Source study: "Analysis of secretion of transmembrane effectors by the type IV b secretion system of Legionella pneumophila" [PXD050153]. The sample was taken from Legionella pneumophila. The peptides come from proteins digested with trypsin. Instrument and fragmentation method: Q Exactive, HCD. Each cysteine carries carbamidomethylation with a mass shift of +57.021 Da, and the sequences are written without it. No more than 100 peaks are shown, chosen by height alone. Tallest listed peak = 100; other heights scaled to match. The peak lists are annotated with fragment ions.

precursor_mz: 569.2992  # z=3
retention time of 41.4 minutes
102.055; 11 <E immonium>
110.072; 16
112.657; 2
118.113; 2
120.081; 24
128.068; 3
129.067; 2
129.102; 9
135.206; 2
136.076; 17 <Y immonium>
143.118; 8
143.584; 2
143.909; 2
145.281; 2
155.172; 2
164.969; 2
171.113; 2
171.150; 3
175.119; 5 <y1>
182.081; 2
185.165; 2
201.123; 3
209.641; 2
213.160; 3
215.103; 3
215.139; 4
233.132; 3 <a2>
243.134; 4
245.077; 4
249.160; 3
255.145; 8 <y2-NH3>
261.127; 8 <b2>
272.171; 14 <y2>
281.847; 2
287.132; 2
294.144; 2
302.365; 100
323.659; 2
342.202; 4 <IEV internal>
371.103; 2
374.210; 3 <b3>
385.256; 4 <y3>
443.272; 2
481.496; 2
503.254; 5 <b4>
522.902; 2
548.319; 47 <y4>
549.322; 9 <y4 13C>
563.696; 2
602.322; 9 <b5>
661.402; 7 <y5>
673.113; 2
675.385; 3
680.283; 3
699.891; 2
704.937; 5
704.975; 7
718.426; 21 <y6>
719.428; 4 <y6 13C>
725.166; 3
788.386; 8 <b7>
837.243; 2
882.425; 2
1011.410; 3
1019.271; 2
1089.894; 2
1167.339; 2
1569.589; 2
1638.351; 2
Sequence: M[Oxidation]IIEVADEAGIYIPR (secure)
Modified residues: oxidation on M1
Cleavages seen: 11 of 14